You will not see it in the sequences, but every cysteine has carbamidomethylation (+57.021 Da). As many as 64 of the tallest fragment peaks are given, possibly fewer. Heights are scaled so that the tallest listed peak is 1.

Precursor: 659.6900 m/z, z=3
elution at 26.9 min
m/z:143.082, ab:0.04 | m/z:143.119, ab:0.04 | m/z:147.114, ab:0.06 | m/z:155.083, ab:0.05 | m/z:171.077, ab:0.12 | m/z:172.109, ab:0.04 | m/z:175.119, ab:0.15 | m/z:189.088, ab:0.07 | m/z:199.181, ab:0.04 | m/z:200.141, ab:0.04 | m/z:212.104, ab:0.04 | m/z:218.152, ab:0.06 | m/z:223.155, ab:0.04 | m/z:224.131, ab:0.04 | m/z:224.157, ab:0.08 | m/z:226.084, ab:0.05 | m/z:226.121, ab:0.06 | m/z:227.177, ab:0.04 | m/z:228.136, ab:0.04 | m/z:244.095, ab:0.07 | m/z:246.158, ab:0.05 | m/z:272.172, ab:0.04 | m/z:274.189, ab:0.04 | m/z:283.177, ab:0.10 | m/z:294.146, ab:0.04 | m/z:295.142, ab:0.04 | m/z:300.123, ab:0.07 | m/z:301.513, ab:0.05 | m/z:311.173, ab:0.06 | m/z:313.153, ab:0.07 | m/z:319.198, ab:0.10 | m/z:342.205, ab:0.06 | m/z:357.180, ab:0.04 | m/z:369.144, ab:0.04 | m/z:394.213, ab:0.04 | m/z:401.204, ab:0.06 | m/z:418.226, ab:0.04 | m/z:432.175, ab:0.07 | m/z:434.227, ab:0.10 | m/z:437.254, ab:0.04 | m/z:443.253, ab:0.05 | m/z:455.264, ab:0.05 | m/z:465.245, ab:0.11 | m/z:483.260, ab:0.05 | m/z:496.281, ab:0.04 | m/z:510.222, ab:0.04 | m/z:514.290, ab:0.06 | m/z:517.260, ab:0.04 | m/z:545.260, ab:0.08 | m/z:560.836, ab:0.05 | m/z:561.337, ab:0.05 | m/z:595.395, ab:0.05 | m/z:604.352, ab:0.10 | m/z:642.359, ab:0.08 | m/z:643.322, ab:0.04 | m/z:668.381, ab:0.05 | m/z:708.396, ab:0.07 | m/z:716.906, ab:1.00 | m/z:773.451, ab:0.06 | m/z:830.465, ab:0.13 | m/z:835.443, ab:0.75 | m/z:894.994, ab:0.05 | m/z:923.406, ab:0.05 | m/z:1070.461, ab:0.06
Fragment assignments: y1 at 175.119, y2 at 272.172, y9++ at 560.836, y10++ at 604.352, y11++ at 668.381, y12++ at 716.906, y13++ at 773.451, y14++ at 830.465, y15++ at 894.994, b2 at 189.088, b4 at 432.175, b5 at 545.260, y12-NH3++ at 708.396, b2-H2O at 171.077, b3-H2O at 300.123, int PQS-H2O at 295.142, int PQS at 313.153, int ENL at 357.180, y9++ isotope at 561.337
Top candidate: STENLPQSPEQPLRKPR [secure, 99%]
Elemental formula: C84H141N27O28; Precursor mass error: +2.1 ppm; Explained intensity: 42%; Neutral mass: 1976.048 Da; Order not shown by the fragments: S1-T2, P9-K15

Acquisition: The sample derives from Streptomyces peucetius subsp. caesius. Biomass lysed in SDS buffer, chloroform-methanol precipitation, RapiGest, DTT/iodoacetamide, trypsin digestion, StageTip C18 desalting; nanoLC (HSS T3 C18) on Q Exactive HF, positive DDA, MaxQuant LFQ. The proteins were cleaved with trypsin. Recorded with HCD fragmentation (instrument: Q Exactive HF).